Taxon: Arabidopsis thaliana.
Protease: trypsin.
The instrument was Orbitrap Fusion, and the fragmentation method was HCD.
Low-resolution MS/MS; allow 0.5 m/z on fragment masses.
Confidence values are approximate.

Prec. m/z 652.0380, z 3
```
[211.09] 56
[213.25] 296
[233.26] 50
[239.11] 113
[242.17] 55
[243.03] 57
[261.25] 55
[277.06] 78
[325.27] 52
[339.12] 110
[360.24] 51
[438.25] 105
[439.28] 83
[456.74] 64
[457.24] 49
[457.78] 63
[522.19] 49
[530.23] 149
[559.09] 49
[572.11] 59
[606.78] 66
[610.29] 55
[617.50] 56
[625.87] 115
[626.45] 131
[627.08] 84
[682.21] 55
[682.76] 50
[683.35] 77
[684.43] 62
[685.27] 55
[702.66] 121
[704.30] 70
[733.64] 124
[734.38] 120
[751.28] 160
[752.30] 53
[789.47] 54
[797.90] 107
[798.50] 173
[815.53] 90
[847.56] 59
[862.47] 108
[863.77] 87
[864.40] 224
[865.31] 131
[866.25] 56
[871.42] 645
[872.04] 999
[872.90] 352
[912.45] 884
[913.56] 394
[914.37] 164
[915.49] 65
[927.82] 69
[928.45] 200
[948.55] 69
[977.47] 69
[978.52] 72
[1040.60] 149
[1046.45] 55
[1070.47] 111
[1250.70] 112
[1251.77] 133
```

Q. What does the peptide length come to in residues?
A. The peptide is 17 residues long.

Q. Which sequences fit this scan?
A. VLFETNPLKPLGDLLER, probability 0.99

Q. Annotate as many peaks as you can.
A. [(530.23, "y4"), (815.53, "y7"), (912.45, "y8"), (456.74, "y8++"), (1040.60, "y9"), (1250.70, "y11"), (625.87, "y11++"), (682.76, "y12++"), (733.64, "y13++"), (797.90, "y14++"), (871.42, "y15++"), (928.45, "y16++"), (213.25, "b2"), (360.24, "b3"), (704.30, "b6"), (862.47, "y15-H2O++"), (913.56, "y8 isotope")]

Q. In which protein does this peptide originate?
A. ATP synthase subunit B (At5g10320, F4KGT2), residues 204 to 220; it is shared, with other genes numbering 3.

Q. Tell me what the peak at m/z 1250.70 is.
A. m/z 1250.70: y11, the last 11 residues (PLKPLGDLLER), charge 1+.